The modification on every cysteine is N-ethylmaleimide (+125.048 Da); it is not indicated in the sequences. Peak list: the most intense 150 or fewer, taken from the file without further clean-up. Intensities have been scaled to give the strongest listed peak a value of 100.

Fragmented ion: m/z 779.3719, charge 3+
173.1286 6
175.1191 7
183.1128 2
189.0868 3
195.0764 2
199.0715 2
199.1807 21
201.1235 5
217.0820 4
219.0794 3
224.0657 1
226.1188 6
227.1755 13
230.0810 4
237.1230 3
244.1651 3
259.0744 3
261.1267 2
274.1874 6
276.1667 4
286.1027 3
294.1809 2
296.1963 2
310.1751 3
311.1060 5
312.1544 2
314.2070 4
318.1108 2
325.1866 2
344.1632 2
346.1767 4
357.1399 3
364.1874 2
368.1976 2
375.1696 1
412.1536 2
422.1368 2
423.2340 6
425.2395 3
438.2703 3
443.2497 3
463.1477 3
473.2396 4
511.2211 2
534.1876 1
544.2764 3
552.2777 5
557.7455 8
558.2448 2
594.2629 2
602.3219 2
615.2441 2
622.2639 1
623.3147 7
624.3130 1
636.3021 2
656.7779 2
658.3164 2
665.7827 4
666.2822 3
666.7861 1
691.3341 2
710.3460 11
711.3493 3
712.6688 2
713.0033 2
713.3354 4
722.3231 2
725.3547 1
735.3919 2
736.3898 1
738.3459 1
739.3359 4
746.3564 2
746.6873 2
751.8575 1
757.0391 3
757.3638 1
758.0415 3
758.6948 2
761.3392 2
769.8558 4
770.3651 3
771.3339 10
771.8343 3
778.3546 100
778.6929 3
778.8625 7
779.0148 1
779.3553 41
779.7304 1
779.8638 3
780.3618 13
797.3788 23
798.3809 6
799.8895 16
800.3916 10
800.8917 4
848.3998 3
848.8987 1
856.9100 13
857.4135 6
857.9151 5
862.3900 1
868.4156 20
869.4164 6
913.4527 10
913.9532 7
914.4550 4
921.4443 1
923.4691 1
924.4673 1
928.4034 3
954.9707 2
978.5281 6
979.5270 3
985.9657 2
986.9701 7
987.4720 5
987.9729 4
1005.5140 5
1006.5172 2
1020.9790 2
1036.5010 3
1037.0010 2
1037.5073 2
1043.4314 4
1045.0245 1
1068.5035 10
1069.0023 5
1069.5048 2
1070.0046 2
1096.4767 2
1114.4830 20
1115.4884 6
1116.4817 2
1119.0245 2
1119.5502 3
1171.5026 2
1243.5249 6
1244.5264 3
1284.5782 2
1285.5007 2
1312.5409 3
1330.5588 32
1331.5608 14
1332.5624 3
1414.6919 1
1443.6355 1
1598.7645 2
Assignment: VTYM[+15.9949]INPSSHANPNHLSYFK 99%
Elemental formula: C105H154N28O31S; Calculated mass: 2335.1056 Da; Precursor mass error: -5.0 ppm; Backbone bonds with an ion: 11 of 19; Protein: HECT-type E3 ubiquitin transferase (HUWE1, X2JF73); Protein positions: 4866-4885; Organism: Drosophila melanogaster; Neutral mass: 2335.094 Da; Residues the ladder does not order: P7-S8, S9-A11, P13-L16, S17-Y18, F19-K20
Fragment ions:
- a2, 173.13
- b2-H2O, 183.11
- b2, 201.12
- y2, 294.18
- internal-INP, 325.19
- b3-H2O, 346.18
- b3, 364.19
- internal-M[+15.9949]IN, 375.17
- internal-TYM[+15.9949], 412.15
- b4, 511.22
- y4, 544.28
- internal-PSSHAN, 594.26
- y17^3, 658.32
- y18^3, 712.67
- y18^3+i, 713.00
- y18^3+2i, 713.34
- b6, 738.35
- y19^3, 746.36
- y19^3+i, 746.69
- p-CH4SO^3, 758.04
- y14^2, 799.89
- y14^2+i, 800.39
- y14^2+2i, 800.89
- y15-NH3^2, 848.40
- y15-NH3^2+i, 848.90
- y15^2, 856.91
- y15^2+i, 857.41
- y15^2+2i, 857.92
- y16^2, 913.45
- y16^2+i, 913.95
- y16^2+2i, 914.46
- y17-CH4SO^2, 954.97
- y17^2, 986.97
- y17^2+i, 987.47
- y17^2+2i, 987.97
- y8, 1005.51
- y8+i, 1006.52
- y18-CH4SO^2, 1036.50
- y18-CH4SO^2+i, 1037.00
- y18-CH4SO^2+2i, 1037.51
- y18^2, 1068.50
- y18^2+i, 1069.00
- y18^2+2i, 1069.50
- y18^2+3i, 1070.00
- y19^2, 1119.02
- y9, 1119.55
- y12, 1414.69
- y14, 1598.76
Apparently also in the isolation window: QM[+15.9949]IQDYEYYYK/2 at m/z 780.34, with y2 310.18, y3 473.24, y4 636.30, y6 928.40, y7 1043.43, y9 1284.58

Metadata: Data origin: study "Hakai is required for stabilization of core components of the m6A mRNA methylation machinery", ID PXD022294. Species of origin: Drosophila melanogaster. Conditions of this sample: strain: S2R+; material: cells; genotype: control knockdown (lacZ dsRNA). Enzyme: trypsin. Which instrument and fragmentation? Q Exactive Plus and HCD.